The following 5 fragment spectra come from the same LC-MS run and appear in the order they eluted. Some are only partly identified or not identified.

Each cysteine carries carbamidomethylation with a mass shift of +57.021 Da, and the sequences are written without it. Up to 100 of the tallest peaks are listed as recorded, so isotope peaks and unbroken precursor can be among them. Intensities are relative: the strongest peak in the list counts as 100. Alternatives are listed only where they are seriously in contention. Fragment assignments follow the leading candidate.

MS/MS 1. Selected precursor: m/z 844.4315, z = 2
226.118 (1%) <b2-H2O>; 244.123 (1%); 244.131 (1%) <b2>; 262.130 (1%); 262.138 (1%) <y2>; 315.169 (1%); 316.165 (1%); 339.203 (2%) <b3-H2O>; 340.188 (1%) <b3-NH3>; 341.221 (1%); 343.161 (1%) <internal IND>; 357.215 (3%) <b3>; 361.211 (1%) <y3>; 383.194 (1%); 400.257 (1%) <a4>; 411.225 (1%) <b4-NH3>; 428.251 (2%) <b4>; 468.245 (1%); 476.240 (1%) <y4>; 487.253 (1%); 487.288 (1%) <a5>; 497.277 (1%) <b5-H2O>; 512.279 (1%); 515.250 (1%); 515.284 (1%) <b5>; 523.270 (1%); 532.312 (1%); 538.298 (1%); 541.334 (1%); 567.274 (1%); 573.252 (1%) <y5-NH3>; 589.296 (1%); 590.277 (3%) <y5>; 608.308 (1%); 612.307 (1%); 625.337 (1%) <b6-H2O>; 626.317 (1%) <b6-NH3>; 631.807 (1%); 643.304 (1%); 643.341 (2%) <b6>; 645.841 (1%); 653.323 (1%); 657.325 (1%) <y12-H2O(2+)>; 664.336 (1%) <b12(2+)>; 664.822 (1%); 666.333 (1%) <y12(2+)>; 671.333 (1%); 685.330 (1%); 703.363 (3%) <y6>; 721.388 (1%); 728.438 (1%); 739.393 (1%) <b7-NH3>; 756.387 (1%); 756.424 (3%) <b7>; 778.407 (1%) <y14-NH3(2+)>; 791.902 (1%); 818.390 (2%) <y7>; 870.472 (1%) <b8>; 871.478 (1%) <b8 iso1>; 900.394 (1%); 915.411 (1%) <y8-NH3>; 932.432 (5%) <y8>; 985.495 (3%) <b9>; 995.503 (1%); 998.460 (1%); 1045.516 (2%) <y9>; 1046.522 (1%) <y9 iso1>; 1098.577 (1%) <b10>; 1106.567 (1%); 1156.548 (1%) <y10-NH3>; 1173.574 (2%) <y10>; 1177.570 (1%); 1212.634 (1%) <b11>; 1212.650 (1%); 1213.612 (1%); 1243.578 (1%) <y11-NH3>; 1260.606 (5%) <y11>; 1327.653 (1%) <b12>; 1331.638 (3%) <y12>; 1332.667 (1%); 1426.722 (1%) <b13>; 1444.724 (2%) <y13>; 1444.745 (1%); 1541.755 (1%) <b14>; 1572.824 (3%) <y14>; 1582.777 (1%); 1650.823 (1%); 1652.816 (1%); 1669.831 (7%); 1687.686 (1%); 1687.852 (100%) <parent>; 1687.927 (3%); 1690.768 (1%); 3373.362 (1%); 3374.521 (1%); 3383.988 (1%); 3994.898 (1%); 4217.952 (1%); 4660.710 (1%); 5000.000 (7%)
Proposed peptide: DKLASQINDINDVDK
Probability correct: 0.99
Next best: none found
Observed mass: 1686.848 Da

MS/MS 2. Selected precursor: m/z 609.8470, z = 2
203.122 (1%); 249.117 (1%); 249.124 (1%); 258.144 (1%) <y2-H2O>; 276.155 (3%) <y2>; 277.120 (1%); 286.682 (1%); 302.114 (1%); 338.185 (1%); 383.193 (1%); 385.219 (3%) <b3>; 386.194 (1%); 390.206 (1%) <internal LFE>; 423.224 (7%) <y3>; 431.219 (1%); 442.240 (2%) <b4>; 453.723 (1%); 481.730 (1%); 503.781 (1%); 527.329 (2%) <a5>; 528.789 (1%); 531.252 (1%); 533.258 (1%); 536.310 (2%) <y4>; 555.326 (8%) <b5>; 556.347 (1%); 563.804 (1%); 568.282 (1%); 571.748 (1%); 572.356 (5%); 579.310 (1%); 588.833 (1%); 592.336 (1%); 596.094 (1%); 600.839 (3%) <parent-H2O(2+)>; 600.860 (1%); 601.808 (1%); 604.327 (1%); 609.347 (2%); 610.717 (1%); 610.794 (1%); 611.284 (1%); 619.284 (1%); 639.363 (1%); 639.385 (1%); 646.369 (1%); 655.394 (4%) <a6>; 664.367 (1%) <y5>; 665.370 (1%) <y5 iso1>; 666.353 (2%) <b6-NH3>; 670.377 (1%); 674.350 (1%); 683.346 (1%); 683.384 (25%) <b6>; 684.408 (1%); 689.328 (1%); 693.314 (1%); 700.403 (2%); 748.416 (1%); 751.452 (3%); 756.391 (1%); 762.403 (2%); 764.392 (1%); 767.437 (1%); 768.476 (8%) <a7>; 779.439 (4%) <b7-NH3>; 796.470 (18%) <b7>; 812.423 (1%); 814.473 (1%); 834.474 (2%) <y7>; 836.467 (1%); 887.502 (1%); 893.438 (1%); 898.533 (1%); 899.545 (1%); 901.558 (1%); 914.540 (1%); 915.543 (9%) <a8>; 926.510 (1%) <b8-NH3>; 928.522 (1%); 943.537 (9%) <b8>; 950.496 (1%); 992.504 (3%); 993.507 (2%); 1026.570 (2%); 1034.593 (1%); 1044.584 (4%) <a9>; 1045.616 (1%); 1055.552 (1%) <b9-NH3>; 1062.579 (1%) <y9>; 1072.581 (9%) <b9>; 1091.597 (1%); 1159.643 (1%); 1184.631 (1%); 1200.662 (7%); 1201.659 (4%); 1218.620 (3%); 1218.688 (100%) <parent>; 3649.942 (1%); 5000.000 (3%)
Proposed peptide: RLDGLQLFEK
Probability correct: 0.99
Next best: none found
Observed mass: 1217.679 Da

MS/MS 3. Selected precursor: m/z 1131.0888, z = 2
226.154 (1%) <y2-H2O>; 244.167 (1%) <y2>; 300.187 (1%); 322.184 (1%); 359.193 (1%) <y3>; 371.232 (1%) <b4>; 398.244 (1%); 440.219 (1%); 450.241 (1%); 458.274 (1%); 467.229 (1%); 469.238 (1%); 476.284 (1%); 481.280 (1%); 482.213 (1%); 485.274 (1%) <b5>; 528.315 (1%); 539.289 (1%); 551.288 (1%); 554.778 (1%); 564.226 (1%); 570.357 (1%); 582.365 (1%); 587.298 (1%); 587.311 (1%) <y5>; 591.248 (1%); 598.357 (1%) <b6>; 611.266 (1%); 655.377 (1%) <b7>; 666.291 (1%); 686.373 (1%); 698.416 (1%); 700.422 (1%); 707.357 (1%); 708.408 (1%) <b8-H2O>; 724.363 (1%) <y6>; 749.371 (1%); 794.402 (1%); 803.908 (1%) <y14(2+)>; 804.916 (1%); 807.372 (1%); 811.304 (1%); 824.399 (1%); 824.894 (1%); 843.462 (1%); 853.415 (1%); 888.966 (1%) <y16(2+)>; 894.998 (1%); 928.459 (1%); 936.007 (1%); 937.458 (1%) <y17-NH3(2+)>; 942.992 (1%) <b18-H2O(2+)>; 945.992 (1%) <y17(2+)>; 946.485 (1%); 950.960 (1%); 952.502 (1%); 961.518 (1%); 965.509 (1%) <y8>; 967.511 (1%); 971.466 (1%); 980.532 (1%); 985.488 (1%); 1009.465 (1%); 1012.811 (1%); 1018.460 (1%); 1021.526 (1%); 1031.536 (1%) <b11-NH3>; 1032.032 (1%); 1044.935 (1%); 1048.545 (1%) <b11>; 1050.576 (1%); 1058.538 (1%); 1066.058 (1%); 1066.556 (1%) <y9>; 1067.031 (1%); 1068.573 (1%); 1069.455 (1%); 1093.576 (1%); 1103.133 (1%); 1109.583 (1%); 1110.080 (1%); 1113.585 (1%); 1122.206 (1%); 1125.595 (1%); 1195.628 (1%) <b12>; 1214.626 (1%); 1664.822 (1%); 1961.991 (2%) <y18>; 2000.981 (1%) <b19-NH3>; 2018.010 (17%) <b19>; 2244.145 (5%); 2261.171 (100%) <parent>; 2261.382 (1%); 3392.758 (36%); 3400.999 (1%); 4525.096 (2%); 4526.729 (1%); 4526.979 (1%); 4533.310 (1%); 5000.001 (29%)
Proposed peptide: SLVANLGAANHFTIQHLDDPK
Probability correct: 0.60
Next best: something else (prob. 0.40)
Observed mass: 2260.163 Da

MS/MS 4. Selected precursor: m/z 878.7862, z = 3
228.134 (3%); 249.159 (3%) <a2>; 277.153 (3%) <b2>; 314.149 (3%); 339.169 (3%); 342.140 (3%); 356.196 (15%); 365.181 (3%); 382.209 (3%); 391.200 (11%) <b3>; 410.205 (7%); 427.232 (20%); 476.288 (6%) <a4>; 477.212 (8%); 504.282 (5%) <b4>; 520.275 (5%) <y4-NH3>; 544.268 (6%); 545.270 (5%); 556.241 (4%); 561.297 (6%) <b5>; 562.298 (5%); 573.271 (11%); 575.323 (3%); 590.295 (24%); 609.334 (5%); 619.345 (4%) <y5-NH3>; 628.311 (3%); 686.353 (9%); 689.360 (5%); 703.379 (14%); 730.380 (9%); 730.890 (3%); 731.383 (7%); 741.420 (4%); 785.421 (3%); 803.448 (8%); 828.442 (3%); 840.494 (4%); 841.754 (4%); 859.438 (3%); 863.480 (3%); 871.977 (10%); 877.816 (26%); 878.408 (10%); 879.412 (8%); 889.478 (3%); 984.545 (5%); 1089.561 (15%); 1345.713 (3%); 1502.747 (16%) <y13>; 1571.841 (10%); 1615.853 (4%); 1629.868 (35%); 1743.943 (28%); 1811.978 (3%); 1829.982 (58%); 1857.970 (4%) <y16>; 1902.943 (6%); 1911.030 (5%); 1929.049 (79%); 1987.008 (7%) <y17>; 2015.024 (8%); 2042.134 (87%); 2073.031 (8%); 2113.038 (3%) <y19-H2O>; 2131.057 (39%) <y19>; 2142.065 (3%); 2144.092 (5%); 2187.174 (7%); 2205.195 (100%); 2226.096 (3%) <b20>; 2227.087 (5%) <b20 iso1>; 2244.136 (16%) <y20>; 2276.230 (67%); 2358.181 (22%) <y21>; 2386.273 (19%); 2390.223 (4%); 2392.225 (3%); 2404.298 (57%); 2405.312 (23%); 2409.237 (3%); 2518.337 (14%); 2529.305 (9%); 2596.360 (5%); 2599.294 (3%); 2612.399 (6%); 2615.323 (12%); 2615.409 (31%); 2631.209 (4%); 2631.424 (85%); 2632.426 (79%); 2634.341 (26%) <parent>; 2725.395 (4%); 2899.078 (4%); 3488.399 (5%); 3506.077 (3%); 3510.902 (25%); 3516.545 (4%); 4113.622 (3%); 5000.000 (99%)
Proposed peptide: LYNIGSEELIPLSSHTDEVQYVK
Probability correct: 0.90
Next best: none found
Observed mass: 2633.337 Da

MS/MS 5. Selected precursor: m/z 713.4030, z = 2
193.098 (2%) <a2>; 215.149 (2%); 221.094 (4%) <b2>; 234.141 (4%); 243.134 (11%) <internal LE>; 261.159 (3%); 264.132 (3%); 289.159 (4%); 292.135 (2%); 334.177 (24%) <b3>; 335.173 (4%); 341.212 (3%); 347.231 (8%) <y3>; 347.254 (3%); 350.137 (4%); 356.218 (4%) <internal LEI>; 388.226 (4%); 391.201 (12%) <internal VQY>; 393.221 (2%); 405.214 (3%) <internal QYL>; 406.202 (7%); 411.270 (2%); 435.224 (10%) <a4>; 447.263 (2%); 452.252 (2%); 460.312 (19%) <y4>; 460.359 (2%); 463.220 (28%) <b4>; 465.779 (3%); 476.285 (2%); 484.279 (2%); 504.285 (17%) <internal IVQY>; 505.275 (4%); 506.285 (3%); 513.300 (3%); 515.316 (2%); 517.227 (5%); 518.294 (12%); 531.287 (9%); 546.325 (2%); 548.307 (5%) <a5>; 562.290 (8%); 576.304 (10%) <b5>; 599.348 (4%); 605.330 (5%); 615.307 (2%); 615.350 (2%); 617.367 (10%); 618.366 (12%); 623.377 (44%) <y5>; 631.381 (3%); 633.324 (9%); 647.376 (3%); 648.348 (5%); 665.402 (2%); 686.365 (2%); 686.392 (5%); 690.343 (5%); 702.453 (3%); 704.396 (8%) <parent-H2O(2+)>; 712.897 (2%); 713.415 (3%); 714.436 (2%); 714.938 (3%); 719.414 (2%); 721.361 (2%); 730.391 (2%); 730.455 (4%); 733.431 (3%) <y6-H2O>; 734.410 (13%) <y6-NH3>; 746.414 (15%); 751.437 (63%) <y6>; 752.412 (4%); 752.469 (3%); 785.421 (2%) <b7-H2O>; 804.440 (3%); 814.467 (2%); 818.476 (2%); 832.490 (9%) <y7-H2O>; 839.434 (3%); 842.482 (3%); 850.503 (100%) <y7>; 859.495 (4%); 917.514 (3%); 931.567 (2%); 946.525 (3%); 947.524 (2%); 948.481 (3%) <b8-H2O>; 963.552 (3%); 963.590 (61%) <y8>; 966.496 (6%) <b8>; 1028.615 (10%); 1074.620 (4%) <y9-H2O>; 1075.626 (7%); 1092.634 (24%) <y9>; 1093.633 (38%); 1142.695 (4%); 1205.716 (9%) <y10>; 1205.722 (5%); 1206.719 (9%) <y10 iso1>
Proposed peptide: GYLEIVQYLISK
Probability correct: 0.99
Next best: none found
Observed mass: 1424.791 Da

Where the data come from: Sample: Adineta vaga. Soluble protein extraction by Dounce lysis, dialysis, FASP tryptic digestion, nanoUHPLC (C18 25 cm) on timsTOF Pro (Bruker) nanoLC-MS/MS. Recorded for this sample: material: whole animal soluble protein extract. Proteins were proteolysed with trypsin. Run on timsTOF Pro.